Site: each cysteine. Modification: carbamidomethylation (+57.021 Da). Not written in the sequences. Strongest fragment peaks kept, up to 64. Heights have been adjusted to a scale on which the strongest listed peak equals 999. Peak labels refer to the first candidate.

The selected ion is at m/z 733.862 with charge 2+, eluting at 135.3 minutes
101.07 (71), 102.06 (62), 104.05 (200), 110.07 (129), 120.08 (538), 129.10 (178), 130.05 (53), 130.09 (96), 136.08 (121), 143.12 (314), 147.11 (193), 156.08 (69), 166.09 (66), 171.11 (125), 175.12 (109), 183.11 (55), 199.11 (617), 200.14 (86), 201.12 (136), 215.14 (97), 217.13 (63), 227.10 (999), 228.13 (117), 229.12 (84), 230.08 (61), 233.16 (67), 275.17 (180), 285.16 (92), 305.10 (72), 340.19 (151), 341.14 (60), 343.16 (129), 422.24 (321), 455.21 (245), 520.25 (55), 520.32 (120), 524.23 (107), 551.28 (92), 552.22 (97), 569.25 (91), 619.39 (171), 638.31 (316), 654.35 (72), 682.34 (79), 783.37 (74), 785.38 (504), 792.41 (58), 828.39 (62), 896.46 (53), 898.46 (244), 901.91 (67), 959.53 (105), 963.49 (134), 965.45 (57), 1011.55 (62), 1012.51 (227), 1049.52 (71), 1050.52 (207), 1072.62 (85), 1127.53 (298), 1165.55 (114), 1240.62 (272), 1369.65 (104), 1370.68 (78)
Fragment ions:
102.06  imm. E
120.08  imm. F
129.10  y1-H2O+
130.09  y1-NH3+
147.11  y1+
199.11  a2+
200.14  y2-H2O+
201.12  y2-NH3+
227.10  b2+
228.13  int. NI
229.12  int. ID
230.08  int. DN
275.17  y3+
340.19  b3+
343.16  int. IDN
422.24  y4+
455.21  b4+
551.28  y5+
552.22  b5-NH3+
569.25  b5+
638.31  y6+
682.34  b6+
785.38  y7+
898.46  y8+
1012.51  y9+
1127.53  y10+
1240.62  y11+
1369.65  y12+
Peptide call: PEIDNIFSEFGAK
Probability correct: 99%
Chemical formula: C67H99N15O22 | Explained intensity: 65% | Bond coverage: 11 of 12 | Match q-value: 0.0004 | Protein: 1-phosphatidylinositol 4,5-bisphosphate phosphodiesterase beta-1 (Plcb1, Q9Z1B3) | Neutral mass: 1465.709 Da | Residues whose order the peaks leave open: G11-A12

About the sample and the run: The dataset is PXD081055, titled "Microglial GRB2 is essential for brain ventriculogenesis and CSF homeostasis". The analysed material came from Mus musculus. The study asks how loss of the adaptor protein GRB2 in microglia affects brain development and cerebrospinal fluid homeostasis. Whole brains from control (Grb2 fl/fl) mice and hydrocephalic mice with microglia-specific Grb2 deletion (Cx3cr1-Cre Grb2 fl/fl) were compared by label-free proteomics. Sample details: material: whole brain; genotype: wild type (Grb2 fl/fl control). Peptides were generated by digestion with trypsin. Acquired on Q Exactive Plus with HCD.